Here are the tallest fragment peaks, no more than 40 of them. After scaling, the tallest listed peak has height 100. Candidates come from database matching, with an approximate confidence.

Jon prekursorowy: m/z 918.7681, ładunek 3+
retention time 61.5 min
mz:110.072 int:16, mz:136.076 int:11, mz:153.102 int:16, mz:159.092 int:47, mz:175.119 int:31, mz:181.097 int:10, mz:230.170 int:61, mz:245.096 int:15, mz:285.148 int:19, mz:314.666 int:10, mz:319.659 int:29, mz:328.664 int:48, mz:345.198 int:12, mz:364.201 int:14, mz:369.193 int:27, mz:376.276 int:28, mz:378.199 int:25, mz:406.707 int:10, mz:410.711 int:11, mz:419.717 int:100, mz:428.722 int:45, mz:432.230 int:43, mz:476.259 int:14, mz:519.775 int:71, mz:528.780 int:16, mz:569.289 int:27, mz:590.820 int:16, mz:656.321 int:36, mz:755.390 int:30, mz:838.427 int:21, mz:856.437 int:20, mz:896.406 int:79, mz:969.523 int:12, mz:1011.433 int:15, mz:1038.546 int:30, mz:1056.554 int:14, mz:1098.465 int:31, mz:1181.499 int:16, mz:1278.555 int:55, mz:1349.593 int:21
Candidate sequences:
#1 [+229.1629]-SDHSVTLSWVAPM[+15.9949]SDGGGGLC[+57.0215]GYR (90%)
Precursor mass error: +3.1 ppm; Bonds covered: 11 of 23; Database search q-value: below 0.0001; Protein match: Obscurin (Obscn, A2AAJ9); Position in protein: 5481-5504
Annotation:
mz:110.072 int:16 = imm(H), mz:136.076 int:11 = imm(Y), mz:153.102 int:16 = ?, mz:159.092 int:47 = imm(W), mz:175.119 int:31 = y(1), mz:181.097 int:10 = ?, mz:230.170 int:61 = tag ion, mz:245.096 int:15 = int. PM[+15.9949], mz:285.148 int:19 = b(3)++, mz:314.666 int:10 = ?, mz:319.659 int:29 = b(4)-H2O++, mz:328.664 int:48 = b(4)++, mz:345.198 int:12 = ?, mz:364.201 int:14 = ?, mz:369.193 int:27 = b(5)-H2O++, mz:376.276 int:28 = ?, mz:378.199 int:25 = b(5)++, mz:406.707 int:10 = ?, mz:410.711 int:11 = ?, mz:419.717 int:100 = b(6)-H2O++, mz:428.722 int:45 = b(6)++, mz:432.230 int:43 = b(2), mz:476.259 int:14 = b(7)-H2O++, mz:519.775 int:71 = b(8)-H2O++, mz:528.780 int:16 = b(8)++, mz:569.289 int:27 = b(3), mz:590.820 int:16 = ?, mz:656.321 int:36 = b(4), mz:755.390 int:30 = b(5), mz:838.427 int:21 = b(6)-H2O, mz:856.437 int:20 = b(6), mz:896.406 int:79 = y(9), mz:969.523 int:12 = b(7), mz:1011.433 int:15 = y(10), mz:1038.546 int:30 = b(8)-H2O, mz:1056.554 int:14 = b(8), mz:1098.465 int:31 = y(11), mz:1181.499 int:16 = y(12)-CH4SO, mz:1278.555 int:55 = y(13)-CH4SO, mz:1349.593 int:21 = y(14)-CH4SO

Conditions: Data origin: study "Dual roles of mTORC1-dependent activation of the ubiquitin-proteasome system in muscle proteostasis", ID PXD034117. The biological source of the sample is Mus musculus. Proteins were proteolysed with trypsin. Data acquired on Q Exactive HF.